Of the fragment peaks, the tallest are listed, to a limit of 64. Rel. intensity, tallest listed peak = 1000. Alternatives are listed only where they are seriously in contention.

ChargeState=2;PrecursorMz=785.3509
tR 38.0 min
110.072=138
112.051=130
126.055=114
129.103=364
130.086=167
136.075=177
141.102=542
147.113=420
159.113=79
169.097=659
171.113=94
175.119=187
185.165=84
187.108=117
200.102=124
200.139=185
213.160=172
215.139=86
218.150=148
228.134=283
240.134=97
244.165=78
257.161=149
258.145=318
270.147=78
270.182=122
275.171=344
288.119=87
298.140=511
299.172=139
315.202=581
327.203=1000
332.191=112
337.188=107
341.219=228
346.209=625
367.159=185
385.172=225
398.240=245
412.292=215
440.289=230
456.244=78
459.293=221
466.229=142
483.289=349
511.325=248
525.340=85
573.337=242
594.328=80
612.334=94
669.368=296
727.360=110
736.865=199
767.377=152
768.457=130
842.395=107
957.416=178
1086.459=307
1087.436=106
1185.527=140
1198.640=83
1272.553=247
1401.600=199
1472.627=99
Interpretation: PAESVEDDDEPAPAK
Certainty: 0.99
PTMs: none
Chemical formula: C65H100N16O29
Monoisotopic mass: 1568.6842 Da
Precursor error: +1.9 ppm
Matched intensity: 48%
Cleavages seen: 13 of 14
Species: Caenorhabditis elegans
Observed mass: 1568.687 Da
Peak identities:
ion	m/z
y1-H2O	129.103
y1-NH3	130.086
a2	141.102
y1	147.113
int(SV-CO)	159.113
b2	169.097
int(SV)	187.108
y2-H2O	200.139
y2	218.150
int(APA)	240.134
a3	270.147
int(AES)	288.119
b3	298.140
y3	315.202
int(PAPA)	337.188
b4-H2O	367.159
b4	385.172
b5-H2O	466.229
y5	483.289
y6-H2O	594.328
y6	612.334
y7	727.360
y8	842.395
y9	957.416
y10	1086.459
y11	1185.527
y12	1272.553
y13	1401.600
y14	1472.627

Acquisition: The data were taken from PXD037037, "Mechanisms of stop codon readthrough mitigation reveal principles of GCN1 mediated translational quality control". The study's record names Caenorhabditis elegans and Homo sapiens. Peptides were produced with trypsin as the protease. Fragmentation was carried out by HCD, with Q Exactive HF as the instrument.